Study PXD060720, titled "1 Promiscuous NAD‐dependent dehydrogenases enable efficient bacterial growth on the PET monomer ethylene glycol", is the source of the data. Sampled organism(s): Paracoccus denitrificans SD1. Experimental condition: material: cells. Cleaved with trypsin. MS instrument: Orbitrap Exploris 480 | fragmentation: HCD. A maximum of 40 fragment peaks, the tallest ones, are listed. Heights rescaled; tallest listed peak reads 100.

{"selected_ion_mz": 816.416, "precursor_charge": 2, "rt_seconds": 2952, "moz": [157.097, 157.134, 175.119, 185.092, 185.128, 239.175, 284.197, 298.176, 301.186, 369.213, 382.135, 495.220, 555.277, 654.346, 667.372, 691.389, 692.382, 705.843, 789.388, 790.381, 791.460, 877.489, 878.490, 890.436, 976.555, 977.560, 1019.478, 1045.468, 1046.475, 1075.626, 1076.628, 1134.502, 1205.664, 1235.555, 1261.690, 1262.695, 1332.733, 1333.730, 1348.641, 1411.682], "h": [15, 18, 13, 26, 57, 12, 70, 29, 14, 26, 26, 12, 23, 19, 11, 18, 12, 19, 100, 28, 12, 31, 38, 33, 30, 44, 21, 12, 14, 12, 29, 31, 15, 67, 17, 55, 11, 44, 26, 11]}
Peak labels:
| m/z | ion |
|---|---|
| 157.134 | a2 |
| 175.119 | y1 |
| 185.128 | b2 |
| 284.197 | b3 |
| 789.388 | y7 |
| 890.436 | y8 |
| 1019.478 | y9 |
| 1134.502 | y10 |
| 1235.555 | y11 |
| 1348.641 | y12 |
What it could be:
  ALVITDETPPAGYER, secure
PTMs: none
Matched intensity: 40%
Cleavages seen: 8 of 14
From protein: Glu/Leu/Phe/Val dehydrogenase, dimerization region (Pden_4625, A1BAZ4)
Position in protein: 2-16
Precursor neutral mass: 1630.817 Da
Order taken from the database: A1-L2, P9-E14
Likely also present: SPIAGEVVSVAYRPGK/2 at m/z 815.45, with b2 185.092, b3 298.176, y3 301.186, b4 369.213, b6 555.277, b7 654.346, y6 691.389, y8 877.489, y9 976.555, y10 1075.626, y12 1261.690, y13 1332.733